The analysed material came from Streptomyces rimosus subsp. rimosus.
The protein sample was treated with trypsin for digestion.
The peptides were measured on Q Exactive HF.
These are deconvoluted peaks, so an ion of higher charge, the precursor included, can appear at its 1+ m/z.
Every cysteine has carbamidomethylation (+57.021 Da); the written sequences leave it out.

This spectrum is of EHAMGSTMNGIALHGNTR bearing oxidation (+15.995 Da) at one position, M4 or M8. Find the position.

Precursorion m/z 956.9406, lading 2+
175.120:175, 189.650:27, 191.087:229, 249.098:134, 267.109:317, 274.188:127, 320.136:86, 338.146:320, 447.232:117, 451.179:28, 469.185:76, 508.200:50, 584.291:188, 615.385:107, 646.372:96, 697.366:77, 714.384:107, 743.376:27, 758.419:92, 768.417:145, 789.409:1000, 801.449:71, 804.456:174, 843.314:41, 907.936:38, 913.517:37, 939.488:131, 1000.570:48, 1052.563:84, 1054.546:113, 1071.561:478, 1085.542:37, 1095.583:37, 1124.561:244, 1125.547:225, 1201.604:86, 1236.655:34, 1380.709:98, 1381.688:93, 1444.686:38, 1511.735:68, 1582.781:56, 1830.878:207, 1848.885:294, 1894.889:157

EHAMGSTM[Oxidation]NGIALHGNTR, modified at M8. There is a fit between b4 at 469.185 and y14 at 1444.686 and M8, and none between b4 at 469.185 and y14 at 1444.686 and M4.

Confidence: confident, 99%
Peak labels:
* 175.120 = y1
* 447.232 = y4
* 584.291 = y5
* 697.366 = y6
* 768.417 = y7
* 1052.563 = y10
* 1444.686 = y14
* 267.109 = b2
* 338.146 = b3
* 469.185 = b4
* 1511.735 = y15-CH4SO
* 1582.781 = y16-CH4SO
* 249.098 = b2-H2O
* 320.136 = b3-H2O
* 451.179 = b4-H2O
* 508.200 = b5-H2O
* 843.314 = b8-H2O